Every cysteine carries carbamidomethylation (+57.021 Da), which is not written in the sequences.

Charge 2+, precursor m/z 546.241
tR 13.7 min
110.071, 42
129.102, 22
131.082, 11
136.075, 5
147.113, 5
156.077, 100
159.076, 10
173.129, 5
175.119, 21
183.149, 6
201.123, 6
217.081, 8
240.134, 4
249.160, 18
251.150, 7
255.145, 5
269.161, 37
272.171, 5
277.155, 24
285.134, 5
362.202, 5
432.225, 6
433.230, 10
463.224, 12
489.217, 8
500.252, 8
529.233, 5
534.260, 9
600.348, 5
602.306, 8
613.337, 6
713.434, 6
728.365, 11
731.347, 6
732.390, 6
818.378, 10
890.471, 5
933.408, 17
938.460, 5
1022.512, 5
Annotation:
175.119: y1
272.171: y2
489.217: y4
602.306: y5
731.347: y6
818.378: y7
933.408: y8
159.076: b2
255.145: y2-17
131.082: a2
Rank 1: SADSELCGPR - 99%
Modifications: only the fixed ones | Molecular formula: C42H70N14O18S | Intensity explained: 20% | Bonds covered: 7 of 9 | Precursor neutral mass: 1090.467 Da | Cleavage: one end was not made by the enzyme | Residues whose order the peaks leave open: S1-A2, C7-G8

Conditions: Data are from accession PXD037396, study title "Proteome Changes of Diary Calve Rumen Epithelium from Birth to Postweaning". Origin (species): Bos taurus. Conditions of this sample: strain: Holstein; material: rumen epithelium. The protein sample was treated with trypsin for digestion. These are HCD spectra acquired on Q Exactive HF.